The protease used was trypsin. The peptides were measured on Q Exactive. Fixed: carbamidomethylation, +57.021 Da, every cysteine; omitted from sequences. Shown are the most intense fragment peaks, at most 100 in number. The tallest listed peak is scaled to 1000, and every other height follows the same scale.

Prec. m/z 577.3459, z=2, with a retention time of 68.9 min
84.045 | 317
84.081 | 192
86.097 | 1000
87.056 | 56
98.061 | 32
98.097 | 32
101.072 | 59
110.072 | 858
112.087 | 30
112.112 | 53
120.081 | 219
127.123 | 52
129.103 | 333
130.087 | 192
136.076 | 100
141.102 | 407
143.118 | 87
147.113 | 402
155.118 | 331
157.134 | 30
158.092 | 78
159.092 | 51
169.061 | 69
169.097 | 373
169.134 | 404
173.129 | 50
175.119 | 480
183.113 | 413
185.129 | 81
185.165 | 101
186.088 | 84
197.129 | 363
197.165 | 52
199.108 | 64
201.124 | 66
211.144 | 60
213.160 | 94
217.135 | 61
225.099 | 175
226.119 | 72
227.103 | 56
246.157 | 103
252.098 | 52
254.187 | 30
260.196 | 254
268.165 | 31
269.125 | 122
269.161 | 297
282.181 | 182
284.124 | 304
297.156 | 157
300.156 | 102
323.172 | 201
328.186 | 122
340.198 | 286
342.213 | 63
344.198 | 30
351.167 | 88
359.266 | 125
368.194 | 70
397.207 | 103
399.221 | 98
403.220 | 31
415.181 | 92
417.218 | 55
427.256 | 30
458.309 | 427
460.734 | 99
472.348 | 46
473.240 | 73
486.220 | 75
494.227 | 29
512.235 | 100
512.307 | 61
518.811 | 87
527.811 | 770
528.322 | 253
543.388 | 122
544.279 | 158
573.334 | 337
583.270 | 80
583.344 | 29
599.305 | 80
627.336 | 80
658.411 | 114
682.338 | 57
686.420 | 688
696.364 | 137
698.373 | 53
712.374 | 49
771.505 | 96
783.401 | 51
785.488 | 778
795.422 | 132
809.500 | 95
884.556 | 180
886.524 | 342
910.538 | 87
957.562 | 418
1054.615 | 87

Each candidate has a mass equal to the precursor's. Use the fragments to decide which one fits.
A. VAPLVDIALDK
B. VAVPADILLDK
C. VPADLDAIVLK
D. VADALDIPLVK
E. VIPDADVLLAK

C
Matching the b and y ions to the spectrum gives 5 for A, 3 for B, 15 for C, 6 for D and 6 for E.

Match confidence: near certain, 99%
Ion assignments:
imm K-NH3	84.08
imm L/I	86.10
y1-H2O	129.10
y1-NH3	130.09
y1	147.11
a2	169.13
b2	197.13
y2	260.20
b3	268.17
internal PAD	284.12
internal ADL	300.16
y3	359.27
internal PADL	397.21
internal DAIV	399.22
internal ADLD	415.18
y4	472.35
internal PADLD	512.24
y10-H2O^2	518.81
y10^2	527.81
y5	543.39
internal PADLDA	583.27
y6	658.41
b7	682.34
y7	771.51
b8	795.42
y8	886.52
y9	957.56
y10	1054.62